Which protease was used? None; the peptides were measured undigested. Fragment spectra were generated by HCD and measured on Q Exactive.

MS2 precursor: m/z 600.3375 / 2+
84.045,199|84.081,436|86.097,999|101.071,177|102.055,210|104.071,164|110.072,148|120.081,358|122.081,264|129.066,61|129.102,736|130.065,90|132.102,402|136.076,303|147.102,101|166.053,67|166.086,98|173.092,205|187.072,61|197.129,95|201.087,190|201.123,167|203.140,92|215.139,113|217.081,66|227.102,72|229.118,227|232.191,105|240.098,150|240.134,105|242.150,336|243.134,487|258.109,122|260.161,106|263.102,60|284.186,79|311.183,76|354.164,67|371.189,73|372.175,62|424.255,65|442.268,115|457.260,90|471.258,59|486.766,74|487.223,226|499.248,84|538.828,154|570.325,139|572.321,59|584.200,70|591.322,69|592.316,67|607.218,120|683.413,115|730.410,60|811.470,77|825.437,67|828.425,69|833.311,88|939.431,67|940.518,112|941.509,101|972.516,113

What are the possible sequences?
AEKLQLQEQL (confidence 0.99)

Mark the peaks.
84.045 imm. E-H2O
84.081 imm. K-NH3
86.097 imm. L/I
101.071 imm. Q
102.055 imm. E
132.102 y1+
173.092 a2+
201.087 b2+
242.150 y2-H2O+
243.134 y2-NH3+
260.161 y2+
371.189 y3-H2O+
372.175 y3-NH3+
424.255 b4-H2O+
442.268 b4+
499.248 y4-H2O+
570.325 b5+
683.413 b6+
811.470 b7+
940.518 b8+

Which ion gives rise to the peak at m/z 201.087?
The signal at m/z 201.087 is annotated b2+: the first 2 residues (AE), charge 1+.

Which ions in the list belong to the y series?
y1 and y2.

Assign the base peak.
m/z 86.097 is identified as imm. L/I, representing the immonium ion of leucine or isoleucine.

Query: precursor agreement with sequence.
+3.9 ppm, based on a calculated m/z of 600.3352.